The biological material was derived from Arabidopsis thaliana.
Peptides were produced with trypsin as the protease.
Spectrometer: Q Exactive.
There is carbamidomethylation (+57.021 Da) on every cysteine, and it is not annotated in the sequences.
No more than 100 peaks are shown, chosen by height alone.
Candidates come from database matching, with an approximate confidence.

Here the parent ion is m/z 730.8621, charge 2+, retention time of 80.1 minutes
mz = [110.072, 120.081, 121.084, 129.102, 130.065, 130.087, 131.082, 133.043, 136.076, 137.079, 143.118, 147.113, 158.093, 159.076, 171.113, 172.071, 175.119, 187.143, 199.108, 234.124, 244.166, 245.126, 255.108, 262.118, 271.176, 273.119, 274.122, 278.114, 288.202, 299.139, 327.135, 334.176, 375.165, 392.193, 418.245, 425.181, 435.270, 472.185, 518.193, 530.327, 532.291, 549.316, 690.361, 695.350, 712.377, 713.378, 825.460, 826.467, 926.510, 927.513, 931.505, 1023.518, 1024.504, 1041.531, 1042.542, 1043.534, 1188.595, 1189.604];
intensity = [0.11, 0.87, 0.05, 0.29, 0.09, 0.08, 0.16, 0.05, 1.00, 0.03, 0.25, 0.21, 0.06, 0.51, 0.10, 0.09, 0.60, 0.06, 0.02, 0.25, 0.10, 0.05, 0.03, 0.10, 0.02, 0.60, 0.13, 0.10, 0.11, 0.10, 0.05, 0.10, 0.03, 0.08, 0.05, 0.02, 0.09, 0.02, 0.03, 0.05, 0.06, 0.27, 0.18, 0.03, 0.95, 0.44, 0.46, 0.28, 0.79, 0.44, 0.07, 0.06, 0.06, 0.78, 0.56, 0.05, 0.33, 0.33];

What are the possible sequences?
TGNFDTIYNFLR
Probability correct: 0.99

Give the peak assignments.
120.081 [F immonium] | 121.084 [F immonium M+1] | 131.082 [a2] | 136.076 [Y immonium] | 137.079 [Y immonium M+1] | 158.093 [y1-NH3] | 159.076 [b2] | 172.071 [GN internal] | 175.119 [y1] | 234.124 [NF-CO internal] | 245.126 [a3] | 255.108 [b3-H2O] | 262.118 [NF internal] | 271.176 [y2-NH3] | 273.119 [b3] | 274.122 [b3 M+1] | 278.114 [YN internal] | 288.202 [y2] | 418.245 [y3-NH3] | 425.181 [YNF internal] | 435.270 [y3] | 518.193 [b5-NH3] | 532.291 [y4-NH3] | 549.316 [y4] | 695.350 [y5-NH3] | 712.377 [y5] | 713.378 [y5 M+1] | 825.460 [y6] | 826.467 [y6 M+1] | 926.510 [y7] | 927.513 [y7 M+1] | 1023.518 [y8-H2O] | 1024.504 [y8-NH3] | 1041.531 [y8] | 1042.542 [y8 M+1] | 1188.595 [y9] | 1189.604 [y9 M+1]

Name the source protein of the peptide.
Tobamovirus multiplication protein 2A (TOM2A, Q9C5W7), residues 147 to 158 (shared; other genes: 2).

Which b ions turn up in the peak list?
b2 and b3.

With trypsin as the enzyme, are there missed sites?
Zero.

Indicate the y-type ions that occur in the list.
y1, y2, y3, y4, y5, y6, y7, y8 and y9.